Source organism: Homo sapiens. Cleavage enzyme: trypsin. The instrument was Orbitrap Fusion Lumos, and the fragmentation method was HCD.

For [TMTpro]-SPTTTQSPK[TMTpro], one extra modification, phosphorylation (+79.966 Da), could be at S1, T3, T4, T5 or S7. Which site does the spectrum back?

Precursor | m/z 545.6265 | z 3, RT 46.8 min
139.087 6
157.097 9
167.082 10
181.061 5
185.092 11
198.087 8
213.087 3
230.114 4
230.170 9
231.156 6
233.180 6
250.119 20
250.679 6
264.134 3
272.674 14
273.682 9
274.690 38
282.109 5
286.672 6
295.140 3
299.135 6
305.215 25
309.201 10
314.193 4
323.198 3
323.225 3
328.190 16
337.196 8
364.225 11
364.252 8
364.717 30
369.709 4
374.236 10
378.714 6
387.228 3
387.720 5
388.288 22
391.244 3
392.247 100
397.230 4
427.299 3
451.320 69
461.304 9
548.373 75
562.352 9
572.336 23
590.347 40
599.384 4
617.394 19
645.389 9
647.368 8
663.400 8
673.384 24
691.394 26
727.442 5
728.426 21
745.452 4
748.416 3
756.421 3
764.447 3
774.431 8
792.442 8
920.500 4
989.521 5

S7, not T5, is consistent with b5 at 792.442 and b6 at 920.500. S7, not T4, is consistent with b4 at 691.394, b5 at 792.442 and b6 at 920.500. Ion evidence (b3 at 590.347, b4 at 691.394 and b5 at 792.442) fits S7, not T3. Site = S7; peptide = [TMTpro]-SPTTTQS[Phospho]PK[TMTpro].

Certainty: 99%
Peak labels:
int. TQ	230.114
y2^2	274.690
intact tag	305.215
y3-H3PO4^2	309.201
a1	364.252
b1	392.247
y1	451.320
a2	461.304
y2	548.373
a3	562.352
b3-H2O	572.336
b3	590.347
y3-H3PO4	617.394
a4	663.400
b4-H2O	673.384
b4	691.394
y4-H3PO4	745.452
a5	764.447
b5-H2O	774.431
b5	792.442
b6	920.500
b7-H3PO4	989.521